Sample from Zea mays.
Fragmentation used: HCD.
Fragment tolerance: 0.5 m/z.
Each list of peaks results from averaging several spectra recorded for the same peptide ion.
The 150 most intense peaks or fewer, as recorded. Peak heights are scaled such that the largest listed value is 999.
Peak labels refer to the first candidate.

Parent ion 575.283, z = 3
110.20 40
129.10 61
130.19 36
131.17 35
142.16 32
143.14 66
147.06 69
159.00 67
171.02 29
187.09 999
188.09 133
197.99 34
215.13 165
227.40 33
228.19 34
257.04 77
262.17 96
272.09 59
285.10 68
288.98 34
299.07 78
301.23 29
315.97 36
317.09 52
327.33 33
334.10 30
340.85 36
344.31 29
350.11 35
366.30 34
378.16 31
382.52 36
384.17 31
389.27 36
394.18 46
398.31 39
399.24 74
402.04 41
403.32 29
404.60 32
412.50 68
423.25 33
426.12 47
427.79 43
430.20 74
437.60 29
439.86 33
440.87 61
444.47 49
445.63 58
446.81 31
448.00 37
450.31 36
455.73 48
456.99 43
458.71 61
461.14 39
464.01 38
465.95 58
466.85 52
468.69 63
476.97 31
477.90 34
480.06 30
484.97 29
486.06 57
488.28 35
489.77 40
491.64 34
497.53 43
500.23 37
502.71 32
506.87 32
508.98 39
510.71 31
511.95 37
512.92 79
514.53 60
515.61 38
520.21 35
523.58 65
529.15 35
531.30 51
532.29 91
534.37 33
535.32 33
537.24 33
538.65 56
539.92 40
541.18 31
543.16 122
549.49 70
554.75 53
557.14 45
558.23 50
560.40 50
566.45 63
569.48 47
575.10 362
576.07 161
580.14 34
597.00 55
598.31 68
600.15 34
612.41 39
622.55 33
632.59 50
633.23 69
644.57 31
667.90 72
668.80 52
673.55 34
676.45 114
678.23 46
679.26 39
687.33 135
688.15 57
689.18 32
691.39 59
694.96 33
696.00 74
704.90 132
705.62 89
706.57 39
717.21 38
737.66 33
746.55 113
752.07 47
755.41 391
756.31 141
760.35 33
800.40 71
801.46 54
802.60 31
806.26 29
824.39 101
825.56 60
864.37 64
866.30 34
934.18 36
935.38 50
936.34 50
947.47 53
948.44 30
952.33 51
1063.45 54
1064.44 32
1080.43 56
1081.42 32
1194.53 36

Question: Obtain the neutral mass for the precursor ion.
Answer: Neutral mass: 1722.827 Da; formula: (m/z − 1.00728) × 3.

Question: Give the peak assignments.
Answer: 147.06 is y(1) | 262.17 is y(2) | 399.24 is y(3) | 687.33 is y(6) | 824.39 is y(7) | 1080.43 is y(9) | 676.45 is y(12)^2+ | 704.90 is y(13)^2+ | 755.41 is y(14)^2+ | 215.13 is b(2) | 531.30 is b(6) | 746.55 is y(14)-H2O^2+ | 187.09 is a(2) | 688.15 is y(6) isotope | 825.56 is y(7) isotope | 1081.42 is y(9) isotope

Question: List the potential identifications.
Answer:
- TLTGSALQQHSNSHDK	high

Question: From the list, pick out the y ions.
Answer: y1, y2, y3, y6, y7, y9, y12, y13 and y14.

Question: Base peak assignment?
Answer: The peak at m/z 187.09 is a(2): the first 2 residues (TL), charge 1+, minus CO.

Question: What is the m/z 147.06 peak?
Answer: m/z 147.06 = y(1); the last residue (K), charge 1+.